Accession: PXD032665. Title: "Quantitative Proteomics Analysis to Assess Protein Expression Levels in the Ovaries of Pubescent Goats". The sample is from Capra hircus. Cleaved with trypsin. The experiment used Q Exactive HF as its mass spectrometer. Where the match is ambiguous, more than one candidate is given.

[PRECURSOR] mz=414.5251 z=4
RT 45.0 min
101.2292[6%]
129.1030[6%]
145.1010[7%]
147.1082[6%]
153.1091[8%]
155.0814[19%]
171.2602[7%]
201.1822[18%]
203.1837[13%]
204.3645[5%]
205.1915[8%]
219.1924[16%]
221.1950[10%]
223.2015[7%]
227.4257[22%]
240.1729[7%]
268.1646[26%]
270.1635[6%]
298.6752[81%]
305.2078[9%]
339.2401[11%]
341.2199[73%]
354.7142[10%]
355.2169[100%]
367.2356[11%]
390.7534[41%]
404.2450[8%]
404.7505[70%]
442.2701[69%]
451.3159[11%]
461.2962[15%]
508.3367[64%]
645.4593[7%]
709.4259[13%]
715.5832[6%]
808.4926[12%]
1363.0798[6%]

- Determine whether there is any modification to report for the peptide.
  Yes, namely an iTRAQ 8-plex tag on the N-terminus and an iTRAQ 8-plex tag on K10.

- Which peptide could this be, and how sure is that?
  1. [+304.2054]-HPGLVLILGK[+304.2054] [99%]

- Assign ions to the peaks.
  155.0814 (internal PG) | 268.1646 (internal PGL) | 270.1635 (b2++) | 298.6752 (b3++) | 355.2169 (b4++) | 404.7505 (b5++) | 442.2701 (b1) | 451.3159 (y1) | 461.2962 (b6++) | 508.3367 (y2) | 709.4259 (b4) | 808.4926 (b5)

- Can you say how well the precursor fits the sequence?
  The m/z calculates to 414.5262, so the error is -2.5 ppm.

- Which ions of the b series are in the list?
  b1, b2, b3, b4, b5 and b6.

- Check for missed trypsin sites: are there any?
  Zero missed sites.